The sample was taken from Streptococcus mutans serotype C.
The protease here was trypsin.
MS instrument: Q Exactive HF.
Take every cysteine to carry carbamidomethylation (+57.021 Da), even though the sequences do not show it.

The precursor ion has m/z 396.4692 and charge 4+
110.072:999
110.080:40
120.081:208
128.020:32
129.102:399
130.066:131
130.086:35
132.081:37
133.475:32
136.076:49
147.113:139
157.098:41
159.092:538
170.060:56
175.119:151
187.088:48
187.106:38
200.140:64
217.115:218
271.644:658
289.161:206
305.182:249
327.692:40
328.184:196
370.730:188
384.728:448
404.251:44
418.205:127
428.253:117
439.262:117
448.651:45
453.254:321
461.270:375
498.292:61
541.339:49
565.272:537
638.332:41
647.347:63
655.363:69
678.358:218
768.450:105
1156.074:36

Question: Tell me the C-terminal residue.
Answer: R (arginine).

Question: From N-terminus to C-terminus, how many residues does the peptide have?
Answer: Residues: 13.

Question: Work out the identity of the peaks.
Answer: 175.119 -> y1, 289.161 -> y2, 418.205 -> y3, 565.272 -> y4, 678.358 -> y5, 271.644 -> b5²⁺, 655.363 -> b6, 328.184 -> b6²⁺, 768.450 -> b7, 384.728 -> b7²⁺, 453.254 -> b8²⁺, 638.332 -> b6-NH3, 110.072 -> immonium H, 120.081 -> immonium F

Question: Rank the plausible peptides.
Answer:
* RRGGDILHLFENR (99%)
Probably co-isolated: AKIDIWGVGTK, charge 3, m/z 396.56; its peaks: 147.113 -> y1, 200.140 -> b2, 305.182 -> y3, 404.251 -> y4, 428.253 -> b4, 461.270 -> y5, 541.339 -> b5, 647.347 -> y6